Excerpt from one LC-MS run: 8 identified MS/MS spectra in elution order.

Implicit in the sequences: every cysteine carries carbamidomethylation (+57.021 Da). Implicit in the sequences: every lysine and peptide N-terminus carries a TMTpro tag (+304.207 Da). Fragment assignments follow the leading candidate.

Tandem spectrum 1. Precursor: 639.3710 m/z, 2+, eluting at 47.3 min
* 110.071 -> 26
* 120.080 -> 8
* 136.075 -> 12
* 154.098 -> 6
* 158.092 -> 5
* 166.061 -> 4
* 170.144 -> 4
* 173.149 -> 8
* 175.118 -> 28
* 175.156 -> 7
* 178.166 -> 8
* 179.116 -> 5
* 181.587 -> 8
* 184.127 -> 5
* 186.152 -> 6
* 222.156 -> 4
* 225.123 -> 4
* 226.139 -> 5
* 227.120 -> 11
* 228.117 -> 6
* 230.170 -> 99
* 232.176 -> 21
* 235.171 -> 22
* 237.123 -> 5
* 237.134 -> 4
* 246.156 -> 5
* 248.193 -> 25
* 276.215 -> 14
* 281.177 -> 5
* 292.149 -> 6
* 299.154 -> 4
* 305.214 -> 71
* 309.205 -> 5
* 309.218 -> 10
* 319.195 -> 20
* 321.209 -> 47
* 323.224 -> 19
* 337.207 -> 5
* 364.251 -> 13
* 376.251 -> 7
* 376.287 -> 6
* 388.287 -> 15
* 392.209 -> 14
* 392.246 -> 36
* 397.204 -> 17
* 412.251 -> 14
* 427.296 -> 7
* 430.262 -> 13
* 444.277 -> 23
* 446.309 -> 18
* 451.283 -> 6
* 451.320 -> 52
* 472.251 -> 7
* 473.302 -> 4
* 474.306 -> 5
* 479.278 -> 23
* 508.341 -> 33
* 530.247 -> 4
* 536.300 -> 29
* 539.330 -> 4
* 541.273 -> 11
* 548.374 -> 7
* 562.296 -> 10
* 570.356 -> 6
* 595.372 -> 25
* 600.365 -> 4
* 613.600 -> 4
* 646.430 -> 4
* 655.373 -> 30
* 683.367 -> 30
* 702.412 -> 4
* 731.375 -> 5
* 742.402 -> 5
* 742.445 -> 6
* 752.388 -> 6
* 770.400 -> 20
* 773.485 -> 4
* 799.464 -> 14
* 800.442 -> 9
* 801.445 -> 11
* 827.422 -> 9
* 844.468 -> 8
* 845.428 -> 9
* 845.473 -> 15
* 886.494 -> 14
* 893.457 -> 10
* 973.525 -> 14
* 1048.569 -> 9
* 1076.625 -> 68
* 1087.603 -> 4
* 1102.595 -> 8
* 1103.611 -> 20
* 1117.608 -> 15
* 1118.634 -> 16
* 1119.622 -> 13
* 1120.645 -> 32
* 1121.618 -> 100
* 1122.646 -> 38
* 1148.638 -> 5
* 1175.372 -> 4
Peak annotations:
  451.320 y1
  508.341 y2
  595.372 y3
  742.445 y4
  799.464 y5
  886.494 y6
  392.246 b1
  479.278 b2
  536.300 b3
  683.367 b4
  770.400 b5
  827.422 b6
  752.388 b5-18
  364.251 a1
  451.283 a2
  655.373 a4
  742.402 a5
  120.080 F immonium
  305.214 whole tag
Suggested sequence: SSGFSGK
Confidence: high, 99%

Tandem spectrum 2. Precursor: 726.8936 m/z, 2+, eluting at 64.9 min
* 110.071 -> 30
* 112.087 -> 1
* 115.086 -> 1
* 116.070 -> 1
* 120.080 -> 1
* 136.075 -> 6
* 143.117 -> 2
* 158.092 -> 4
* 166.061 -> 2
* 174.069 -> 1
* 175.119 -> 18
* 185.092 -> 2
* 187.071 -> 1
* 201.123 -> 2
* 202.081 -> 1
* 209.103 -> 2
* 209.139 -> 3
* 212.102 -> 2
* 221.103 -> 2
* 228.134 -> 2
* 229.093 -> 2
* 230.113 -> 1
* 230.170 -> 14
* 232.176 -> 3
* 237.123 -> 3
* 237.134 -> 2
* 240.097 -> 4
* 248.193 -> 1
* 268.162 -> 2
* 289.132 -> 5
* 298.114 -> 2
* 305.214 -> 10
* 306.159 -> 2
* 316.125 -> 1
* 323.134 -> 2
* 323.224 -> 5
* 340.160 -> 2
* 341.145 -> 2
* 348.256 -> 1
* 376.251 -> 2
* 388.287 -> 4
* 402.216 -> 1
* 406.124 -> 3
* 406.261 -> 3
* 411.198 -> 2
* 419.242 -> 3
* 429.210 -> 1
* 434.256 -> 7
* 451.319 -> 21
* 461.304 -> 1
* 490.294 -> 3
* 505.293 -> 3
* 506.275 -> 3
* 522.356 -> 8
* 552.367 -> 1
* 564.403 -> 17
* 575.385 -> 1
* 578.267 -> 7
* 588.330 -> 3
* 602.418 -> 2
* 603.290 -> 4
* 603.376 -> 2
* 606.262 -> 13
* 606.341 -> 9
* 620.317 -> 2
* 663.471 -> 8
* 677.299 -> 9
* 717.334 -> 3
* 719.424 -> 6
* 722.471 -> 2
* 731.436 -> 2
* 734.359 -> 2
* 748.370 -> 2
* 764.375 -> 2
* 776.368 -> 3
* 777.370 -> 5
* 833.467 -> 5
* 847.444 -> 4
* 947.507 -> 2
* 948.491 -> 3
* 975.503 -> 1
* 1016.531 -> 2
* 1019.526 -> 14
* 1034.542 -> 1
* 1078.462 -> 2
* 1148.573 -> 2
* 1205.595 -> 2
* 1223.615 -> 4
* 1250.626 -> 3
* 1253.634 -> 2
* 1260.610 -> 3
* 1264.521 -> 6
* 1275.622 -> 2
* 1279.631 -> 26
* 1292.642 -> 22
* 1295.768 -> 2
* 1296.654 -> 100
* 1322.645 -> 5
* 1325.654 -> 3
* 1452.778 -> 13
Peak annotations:
  175.119 y1
  306.159 y2
  419.242 y3
  506.275 y4
  620.317 y5
  734.359 y6
  847.444 y7
  948.491 y8
  1019.526 y9
  434.256 b1
  505.293 b2
  606.341 b3
  719.424 b4
  833.467 b5
  947.507 b6
  1034.542 b7
  158.092 y1-17
  289.132 y2-17
  402.216 y3-17
  603.290 y5-17
  717.334 y6-17
  588.330 b3-18
  1016.531 b7-18
  406.261 a1
  1452.778 prec
  112.087 R-17 immonium
  305.214 whole tag
Suggested sequence: EATLNNSLMR
Confidence: high, 99%

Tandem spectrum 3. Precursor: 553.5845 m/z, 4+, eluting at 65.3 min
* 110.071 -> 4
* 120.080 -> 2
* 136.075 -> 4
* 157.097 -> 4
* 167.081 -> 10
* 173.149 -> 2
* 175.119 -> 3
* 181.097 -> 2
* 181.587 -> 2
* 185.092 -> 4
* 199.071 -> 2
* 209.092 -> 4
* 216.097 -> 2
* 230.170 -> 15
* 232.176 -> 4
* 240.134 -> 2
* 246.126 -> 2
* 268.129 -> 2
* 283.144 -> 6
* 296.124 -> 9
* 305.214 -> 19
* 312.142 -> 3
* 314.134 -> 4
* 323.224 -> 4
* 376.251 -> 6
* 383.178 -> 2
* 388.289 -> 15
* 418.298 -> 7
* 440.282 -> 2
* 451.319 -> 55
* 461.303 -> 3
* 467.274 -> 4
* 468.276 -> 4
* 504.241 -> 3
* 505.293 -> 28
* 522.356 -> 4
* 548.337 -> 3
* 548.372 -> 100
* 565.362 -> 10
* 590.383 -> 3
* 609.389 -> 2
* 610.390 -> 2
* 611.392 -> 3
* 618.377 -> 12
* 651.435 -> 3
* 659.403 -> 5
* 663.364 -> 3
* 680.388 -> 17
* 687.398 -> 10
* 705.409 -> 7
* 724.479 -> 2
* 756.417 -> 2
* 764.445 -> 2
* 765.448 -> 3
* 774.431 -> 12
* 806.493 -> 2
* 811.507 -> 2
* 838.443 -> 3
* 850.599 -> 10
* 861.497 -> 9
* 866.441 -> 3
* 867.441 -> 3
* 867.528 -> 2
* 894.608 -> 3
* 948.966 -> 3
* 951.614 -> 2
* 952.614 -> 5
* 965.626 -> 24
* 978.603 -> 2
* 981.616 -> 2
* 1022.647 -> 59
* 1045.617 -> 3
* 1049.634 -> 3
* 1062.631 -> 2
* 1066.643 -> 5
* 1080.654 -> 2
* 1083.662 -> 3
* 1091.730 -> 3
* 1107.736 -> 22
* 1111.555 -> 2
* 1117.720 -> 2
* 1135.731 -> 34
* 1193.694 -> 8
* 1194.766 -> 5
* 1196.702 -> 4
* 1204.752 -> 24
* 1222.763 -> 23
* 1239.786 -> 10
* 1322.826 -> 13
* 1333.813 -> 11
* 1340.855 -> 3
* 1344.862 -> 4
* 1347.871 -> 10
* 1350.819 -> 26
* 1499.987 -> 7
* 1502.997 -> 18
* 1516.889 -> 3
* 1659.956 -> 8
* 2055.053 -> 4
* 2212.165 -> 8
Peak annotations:
  451.319 y1
  548.372 y2
  764.445 y4
  861.497 y5
  418.298 b1
  850.599 b2
  965.626 b3
  1022.647 b4
  1135.731 b5
  1222.763 b6
  1350.819 b7
  659.403 y3-18
  1117.720 b5-18
  1204.752 b6-18
  1516.889 b9-18
  1107.736 a5
  1194.766 a6
  1322.826 a7
  157.097 int PS-28
  167.081 int PS-18
  185.092 int PS
  216.097 int SQ
  296.124 int PSE-18
  314.134 int PSE
  548.337 int KD
  305.214 whole tag
Suggested sequence: LKDGLSQPSEPK
Confidence: high, 99%

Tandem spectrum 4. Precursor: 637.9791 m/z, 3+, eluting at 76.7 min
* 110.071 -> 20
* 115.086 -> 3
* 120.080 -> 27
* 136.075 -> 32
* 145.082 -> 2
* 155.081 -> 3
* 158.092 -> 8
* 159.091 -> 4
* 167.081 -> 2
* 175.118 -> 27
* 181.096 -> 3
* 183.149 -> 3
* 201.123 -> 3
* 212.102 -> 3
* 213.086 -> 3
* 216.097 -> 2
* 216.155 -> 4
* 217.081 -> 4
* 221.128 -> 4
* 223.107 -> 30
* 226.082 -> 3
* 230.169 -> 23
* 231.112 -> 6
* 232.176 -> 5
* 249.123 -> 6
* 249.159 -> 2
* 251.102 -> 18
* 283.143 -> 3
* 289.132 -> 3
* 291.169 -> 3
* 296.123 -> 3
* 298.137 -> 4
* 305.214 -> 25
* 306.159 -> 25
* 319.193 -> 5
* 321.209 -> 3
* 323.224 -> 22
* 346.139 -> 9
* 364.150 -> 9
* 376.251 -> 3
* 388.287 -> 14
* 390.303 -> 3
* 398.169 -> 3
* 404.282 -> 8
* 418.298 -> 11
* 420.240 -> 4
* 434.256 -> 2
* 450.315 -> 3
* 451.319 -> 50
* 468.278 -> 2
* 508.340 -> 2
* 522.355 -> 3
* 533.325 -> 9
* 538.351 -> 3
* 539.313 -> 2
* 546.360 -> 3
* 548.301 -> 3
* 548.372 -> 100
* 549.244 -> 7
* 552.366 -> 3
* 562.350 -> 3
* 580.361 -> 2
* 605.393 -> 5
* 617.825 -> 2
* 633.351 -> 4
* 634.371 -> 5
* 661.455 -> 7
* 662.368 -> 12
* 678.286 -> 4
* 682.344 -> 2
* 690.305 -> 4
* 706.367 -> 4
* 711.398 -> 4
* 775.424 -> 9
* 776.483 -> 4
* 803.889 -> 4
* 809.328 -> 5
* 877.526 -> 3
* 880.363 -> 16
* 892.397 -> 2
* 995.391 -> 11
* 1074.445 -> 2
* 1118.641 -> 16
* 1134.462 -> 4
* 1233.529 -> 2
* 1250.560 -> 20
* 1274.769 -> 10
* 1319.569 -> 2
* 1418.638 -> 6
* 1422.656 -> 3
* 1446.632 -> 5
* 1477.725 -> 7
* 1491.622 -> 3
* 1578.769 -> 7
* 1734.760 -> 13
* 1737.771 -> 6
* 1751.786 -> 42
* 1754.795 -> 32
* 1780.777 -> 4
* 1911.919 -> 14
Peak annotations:
  175.118 y1
  306.159 y2
  549.244 y4
  678.286 y5
  809.328 y6
  880.363 y7
  995.391 y8
  1250.560 y10
  690.305 y11(2+)
  404.282 b1
  533.325 b2
  662.368 b3
  617.825 b8(2+)
  682.344 b9(2+)
  1477.725 b10
  803.889 b11(2+)
  158.092 y1-17
  289.132 y2-17
  1134.462 y9-17
  1233.529 y10-17
  1491.622 y12-17
  634.371 a3
  1911.919 prec
  305.214 whole tag
Suggested sequence: VEEVRDAMENEMR
Confidence: high, 99%

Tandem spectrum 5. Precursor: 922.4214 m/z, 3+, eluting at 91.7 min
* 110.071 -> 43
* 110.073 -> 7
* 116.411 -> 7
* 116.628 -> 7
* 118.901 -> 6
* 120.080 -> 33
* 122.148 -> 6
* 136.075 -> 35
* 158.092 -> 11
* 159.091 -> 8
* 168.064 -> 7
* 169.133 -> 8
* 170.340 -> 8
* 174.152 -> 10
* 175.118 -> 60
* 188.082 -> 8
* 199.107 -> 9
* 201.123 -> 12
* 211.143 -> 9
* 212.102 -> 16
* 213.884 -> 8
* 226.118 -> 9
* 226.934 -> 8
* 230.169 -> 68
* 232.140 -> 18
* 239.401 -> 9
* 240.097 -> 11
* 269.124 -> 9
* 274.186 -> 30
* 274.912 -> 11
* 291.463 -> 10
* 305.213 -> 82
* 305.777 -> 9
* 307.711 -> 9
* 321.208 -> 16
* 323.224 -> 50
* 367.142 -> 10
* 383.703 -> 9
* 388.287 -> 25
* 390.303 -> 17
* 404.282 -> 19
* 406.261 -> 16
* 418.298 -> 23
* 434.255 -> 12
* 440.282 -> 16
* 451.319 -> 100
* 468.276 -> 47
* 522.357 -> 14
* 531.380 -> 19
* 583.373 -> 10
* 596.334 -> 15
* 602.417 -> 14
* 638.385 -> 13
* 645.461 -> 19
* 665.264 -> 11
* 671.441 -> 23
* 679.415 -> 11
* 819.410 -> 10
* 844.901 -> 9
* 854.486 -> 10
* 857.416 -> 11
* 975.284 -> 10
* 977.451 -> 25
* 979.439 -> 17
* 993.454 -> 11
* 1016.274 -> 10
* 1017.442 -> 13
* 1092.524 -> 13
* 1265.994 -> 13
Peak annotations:
  175.118 y1
  274.186 y2
  977.451 y8
  468.276 b1
  596.334 b2
  857.416 b4
  1017.442 b5
  158.092 y1-17
  440.282 a1
  136.075 Y immonium
  305.213 whole tag
Suggested sequence: YQCTCLDGAVGCVPLCSMDVR
Confidence: fairly high, 90%

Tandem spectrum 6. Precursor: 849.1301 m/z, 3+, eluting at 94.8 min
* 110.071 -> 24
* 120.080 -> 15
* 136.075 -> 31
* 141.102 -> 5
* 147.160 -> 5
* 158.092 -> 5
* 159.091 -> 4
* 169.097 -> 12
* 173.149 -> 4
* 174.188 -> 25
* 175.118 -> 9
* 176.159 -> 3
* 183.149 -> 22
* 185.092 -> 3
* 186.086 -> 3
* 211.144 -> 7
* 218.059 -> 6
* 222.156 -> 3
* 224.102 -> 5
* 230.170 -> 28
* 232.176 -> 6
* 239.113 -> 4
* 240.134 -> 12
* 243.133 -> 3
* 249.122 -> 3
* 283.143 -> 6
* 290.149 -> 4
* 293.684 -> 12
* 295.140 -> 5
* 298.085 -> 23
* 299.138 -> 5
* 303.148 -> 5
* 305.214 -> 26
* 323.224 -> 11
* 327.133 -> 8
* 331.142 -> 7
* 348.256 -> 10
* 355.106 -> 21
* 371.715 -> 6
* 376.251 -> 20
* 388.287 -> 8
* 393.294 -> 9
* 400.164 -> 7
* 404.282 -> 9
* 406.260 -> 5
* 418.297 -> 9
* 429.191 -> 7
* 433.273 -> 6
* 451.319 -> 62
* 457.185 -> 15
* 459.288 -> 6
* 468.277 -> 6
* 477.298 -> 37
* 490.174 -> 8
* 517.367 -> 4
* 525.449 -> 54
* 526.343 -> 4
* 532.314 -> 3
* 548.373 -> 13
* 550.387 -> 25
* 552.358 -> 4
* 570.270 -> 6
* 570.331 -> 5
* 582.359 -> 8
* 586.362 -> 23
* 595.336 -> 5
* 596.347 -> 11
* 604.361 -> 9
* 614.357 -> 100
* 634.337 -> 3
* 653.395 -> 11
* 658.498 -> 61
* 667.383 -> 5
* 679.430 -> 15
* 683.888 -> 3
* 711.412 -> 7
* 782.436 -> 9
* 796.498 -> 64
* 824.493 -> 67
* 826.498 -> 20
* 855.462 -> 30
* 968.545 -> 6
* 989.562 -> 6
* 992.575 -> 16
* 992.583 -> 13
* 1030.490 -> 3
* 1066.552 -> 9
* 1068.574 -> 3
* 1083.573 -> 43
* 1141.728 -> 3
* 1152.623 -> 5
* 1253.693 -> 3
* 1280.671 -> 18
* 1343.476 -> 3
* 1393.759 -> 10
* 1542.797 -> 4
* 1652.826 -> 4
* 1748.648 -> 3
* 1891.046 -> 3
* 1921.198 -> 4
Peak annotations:
  451.319 y1
  550.387 y2
  679.430 y3
  826.498 y4
  989.562 y5
  1152.623 y6
  376.251 b1
  477.298 b2
  614.357 b3
  711.412 b4
  824.493 b5
  992.583 b7
  532.314 b8(2+)
  1280.671 b10
  1393.759 b11
  459.288 b2-18
  596.347 b3-18
  348.256 a1
  586.362 a3
  796.498 a5
  240.134 int PAA
  331.142 int CGI
  400.164 int PAAC
  457.185 int PAACG
  570.270 int PAACGI
  110.071 H immonium
  120.080 F immonium
  136.075 Y immonium
  305.214 whole tag
Suggested sequence: ATHPIPAACGIYYFEVK
Confidence: high, 99%

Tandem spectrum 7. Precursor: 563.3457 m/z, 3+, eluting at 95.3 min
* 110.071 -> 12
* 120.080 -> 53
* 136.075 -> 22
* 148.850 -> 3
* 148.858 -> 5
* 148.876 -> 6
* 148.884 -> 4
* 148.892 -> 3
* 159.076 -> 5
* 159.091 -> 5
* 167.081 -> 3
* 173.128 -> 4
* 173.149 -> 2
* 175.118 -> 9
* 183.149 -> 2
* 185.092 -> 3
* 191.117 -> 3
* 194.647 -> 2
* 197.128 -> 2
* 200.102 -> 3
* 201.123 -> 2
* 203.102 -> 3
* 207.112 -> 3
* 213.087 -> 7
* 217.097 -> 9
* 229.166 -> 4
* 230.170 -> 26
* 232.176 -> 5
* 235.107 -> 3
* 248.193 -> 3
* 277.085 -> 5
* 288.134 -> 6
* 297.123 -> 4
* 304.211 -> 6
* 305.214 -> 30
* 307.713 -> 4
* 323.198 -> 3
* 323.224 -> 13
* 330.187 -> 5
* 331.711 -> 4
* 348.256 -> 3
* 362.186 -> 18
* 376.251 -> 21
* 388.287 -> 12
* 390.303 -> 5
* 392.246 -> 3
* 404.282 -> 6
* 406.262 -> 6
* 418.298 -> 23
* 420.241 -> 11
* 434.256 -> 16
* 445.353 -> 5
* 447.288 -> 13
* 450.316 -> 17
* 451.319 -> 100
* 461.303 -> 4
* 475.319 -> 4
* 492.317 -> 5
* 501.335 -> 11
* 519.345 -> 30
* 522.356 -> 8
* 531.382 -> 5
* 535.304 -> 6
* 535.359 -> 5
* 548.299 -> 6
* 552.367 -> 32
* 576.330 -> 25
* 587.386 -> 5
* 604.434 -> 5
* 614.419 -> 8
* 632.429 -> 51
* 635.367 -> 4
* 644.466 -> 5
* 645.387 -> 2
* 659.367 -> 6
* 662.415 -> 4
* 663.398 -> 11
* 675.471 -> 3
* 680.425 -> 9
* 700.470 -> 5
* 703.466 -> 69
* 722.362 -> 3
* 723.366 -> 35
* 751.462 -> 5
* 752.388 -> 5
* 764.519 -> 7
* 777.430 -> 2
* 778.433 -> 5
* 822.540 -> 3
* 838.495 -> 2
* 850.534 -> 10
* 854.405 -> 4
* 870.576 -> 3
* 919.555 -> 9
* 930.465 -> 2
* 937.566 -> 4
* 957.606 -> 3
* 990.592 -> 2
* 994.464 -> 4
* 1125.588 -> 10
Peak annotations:
  451.319 y1
  552.367 y2
  680.425 y3
  751.462 y4
  838.495 y5
  418.298 b1
  519.345 b2
  632.429 b3
  703.466 b4
  850.534 b5
  937.566 b6
  662.415 y3-18
  663.398 y3-17
  331.711 y3-18(2+)
  501.335 b2-18
  614.419 b3-18
  919.555 b6-18
  990.592 b7-18
  390.303 a1
  604.434 a3
  675.471 a4
  822.540 a5
  159.076 int SA
  200.102 int AQ
  207.112 int FS-28
  217.097 int FS-18
  235.107 int FS
  120.080 F immonium
  305.214 whole tag
Suggested sequence: LTLAFSAQTK
Confidence: high, 99%

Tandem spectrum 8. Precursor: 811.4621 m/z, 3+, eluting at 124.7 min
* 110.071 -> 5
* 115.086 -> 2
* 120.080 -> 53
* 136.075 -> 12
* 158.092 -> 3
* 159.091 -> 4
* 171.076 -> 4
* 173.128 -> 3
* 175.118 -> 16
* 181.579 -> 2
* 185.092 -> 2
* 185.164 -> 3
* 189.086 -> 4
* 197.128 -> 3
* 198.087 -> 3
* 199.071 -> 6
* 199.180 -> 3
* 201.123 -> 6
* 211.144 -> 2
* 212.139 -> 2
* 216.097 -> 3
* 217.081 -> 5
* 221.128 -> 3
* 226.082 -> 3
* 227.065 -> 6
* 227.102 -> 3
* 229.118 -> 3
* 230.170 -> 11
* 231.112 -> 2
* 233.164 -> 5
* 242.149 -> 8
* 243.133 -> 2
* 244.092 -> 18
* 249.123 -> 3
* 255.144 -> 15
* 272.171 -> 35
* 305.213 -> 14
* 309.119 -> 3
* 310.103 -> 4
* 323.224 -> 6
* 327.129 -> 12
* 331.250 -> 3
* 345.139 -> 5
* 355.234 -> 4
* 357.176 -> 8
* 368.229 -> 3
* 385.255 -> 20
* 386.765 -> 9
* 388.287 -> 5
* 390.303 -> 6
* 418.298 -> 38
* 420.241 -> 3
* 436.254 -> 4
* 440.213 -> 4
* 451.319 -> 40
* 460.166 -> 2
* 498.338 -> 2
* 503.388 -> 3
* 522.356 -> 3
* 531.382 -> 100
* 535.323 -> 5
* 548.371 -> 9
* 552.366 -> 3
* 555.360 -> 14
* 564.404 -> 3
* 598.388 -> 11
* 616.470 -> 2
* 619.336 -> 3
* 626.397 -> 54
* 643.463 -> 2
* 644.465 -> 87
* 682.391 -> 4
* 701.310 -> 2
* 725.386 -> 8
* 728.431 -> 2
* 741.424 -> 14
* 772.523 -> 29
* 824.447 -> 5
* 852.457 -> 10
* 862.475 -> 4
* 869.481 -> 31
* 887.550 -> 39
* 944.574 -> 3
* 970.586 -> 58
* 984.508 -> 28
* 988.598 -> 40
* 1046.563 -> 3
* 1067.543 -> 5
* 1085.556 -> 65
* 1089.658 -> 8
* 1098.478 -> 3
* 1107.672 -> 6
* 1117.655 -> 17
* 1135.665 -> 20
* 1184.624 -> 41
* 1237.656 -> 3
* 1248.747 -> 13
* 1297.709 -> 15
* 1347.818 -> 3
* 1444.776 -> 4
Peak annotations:
  175.118 y1
  272.171 y2
  385.255 y3
  498.338 y4
  555.360 y5
  626.397 y6
  741.424 y7
  869.481 y8
  984.508 y9
  1085.556 y10
  1184.624 y11
  1297.709 y12
  1444.776 y13
  418.298 b1
  531.382 b2
  644.465 b3
  772.523 b4
  887.550 b5
  988.598 b6
  1135.665 b7
  1248.747 b8
  1347.818 b9
  158.092 y1-17
  255.144 y2-17
  368.229 y3-17
  852.457 y8-17
  1067.543 y10-18
  970.586 b6-18
  1117.655 b7-18
  390.303 a1
  503.388 a2
  616.470 a3
  1107.672 a7
  173.128 int VT-28
  189.086 int DT-28
  199.071 int DT-18
  201.123 int VT
  211.144 int LP
  216.097 int QD-28
  217.081 int DT
  221.128 int TF-28
  231.112 int TF-18
  242.149 int LQ
  244.092 int QD
  249.123 int TF
  327.129 int QDT-18
  345.139 int QDT
  355.234 int LLQ
  357.176 int LQD
  460.166 int TDQD
  120.080 F immonium
  305.213 whole tag
Suggested sequence: LLLQDTFLVTDQDAGLLPR
Confidence: high, 99%

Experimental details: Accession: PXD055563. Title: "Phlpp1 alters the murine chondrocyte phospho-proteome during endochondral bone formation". The sample was sourced from Mus musculus. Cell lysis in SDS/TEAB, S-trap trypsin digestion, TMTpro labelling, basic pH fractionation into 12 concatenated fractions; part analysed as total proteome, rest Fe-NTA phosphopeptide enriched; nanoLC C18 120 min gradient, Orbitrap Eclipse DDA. Experimental condition: material: chondrocytes; extract: total protein (unenriched); fraction: 12. The digestion used trypsin.